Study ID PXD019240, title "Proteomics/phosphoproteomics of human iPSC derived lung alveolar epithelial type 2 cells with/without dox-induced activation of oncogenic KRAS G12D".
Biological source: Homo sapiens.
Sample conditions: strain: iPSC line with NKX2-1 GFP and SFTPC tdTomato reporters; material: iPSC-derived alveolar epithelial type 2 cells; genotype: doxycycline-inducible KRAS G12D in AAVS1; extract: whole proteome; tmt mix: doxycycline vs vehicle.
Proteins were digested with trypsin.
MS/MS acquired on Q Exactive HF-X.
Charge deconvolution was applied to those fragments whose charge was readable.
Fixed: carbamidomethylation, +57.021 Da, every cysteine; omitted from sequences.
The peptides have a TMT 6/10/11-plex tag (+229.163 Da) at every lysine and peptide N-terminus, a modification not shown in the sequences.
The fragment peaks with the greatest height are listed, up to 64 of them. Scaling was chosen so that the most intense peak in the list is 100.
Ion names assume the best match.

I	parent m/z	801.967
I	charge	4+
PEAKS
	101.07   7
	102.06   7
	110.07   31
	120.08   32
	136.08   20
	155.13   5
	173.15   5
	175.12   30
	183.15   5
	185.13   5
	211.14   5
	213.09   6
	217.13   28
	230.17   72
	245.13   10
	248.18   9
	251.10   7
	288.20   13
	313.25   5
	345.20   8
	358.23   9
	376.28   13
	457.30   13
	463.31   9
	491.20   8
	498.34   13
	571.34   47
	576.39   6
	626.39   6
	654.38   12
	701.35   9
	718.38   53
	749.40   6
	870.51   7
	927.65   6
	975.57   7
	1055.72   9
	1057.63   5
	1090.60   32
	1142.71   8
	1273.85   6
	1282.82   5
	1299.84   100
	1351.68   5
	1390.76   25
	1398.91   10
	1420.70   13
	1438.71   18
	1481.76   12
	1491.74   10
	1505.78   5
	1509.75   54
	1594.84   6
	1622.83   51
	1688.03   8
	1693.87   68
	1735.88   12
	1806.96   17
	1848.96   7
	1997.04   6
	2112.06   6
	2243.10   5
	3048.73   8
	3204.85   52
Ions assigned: 120.08: Imm-F, 175.12: y1, 183.15: internal-PL-28, 185.13: internal-AL, 211.14: internal-PL, 217.13: internal-PF-28, 230.17: whole tag, 245.13: internal-PF, 288.20: y2, 345.20: b1, 498.34: y4, 975.57: b4, 1055.72: y7, 1090.60: b5, 1282.82: y9-17, 1299.84: y9, 1351.68: b7, 1398.91: y10, 1420.70: b8-18, 1438.71: b8, 1481.76: a9, 1491.74: b9-18, 1509.75: b9, 1594.84: a10, 1622.83: b10, 1693.87: b11, 1806.96: b12, 3204.85: precursor
First choice: DCIKDCTSALALVPFSIKPLLR - high, 99%
Mods: only the fixed ones | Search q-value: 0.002 | Protein match: Mitochondrial import receptor subunit TOM34 (TOMM34, Q15785) | Protein positions: 69-90 | Species: Homo sapiens | Observed mass: 3203.839 Da | Order not shown by the fragments: C2-K4, C6-T7, P14-F15, S16-K18, P19-L20